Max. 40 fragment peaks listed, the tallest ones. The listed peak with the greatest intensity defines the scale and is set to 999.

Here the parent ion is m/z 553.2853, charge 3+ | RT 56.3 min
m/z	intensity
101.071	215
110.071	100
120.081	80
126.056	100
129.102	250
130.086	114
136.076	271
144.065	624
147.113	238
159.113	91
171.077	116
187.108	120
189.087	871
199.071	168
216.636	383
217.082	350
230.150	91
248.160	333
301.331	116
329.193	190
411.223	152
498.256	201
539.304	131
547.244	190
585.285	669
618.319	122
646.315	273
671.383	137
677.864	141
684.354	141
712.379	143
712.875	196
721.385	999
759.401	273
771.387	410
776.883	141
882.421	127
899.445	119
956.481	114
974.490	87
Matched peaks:
147.113 → y1 +K
248.160 → y2 +T
411.223 → y3 +Y
498.256 → y4 +S
585.285 → y5 +S
684.354 → y6 +V
771.387 → y7 +S
899.445 → y8 +Q
677.864 → y12++
721.385 → y13++ +S
217.082 → b2 +DT
547.244 → b5 +SSR
646.315 → b6 +V
759.401 → b7 +I
974.490 → b9 +QS
129.102 → y1-H2O
130.086 → y1-NH3
230.150 → y2-H2O
882.421 → y8-NH3
712.379 → y13-H2O++
712.875 → y13-NH3++
199.071 → b2-H2O
956.481 → b9-H2O
189.087 → a2
618.319 → a6
159.113 → internal-SV-CO
187.108 → internal-SV
101.071 → imm(Q)
136.076 → imm(Y)
Likeliest peptide: DTSSRVIQSVSSYTK
Match probability: 99%
Mods: none | Elemental formula: C69H116N20O27 | Precursor mass error: +1.3 ppm | Explained intensity: 78% | Bonds covered: 12 of 14 | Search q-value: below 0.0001 | Species: Mus musculus | Residues the ladder does not order: D1-T2, S4-R5

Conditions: The biological material was derived from Mus musculus. Sample details: strain: C57BL/10J; extract: SDS lysate, MED FASP LysC and trypsin digest. Proteins were subjected to digestion with trypsin. Acquired on Q Exactive HF with HCD.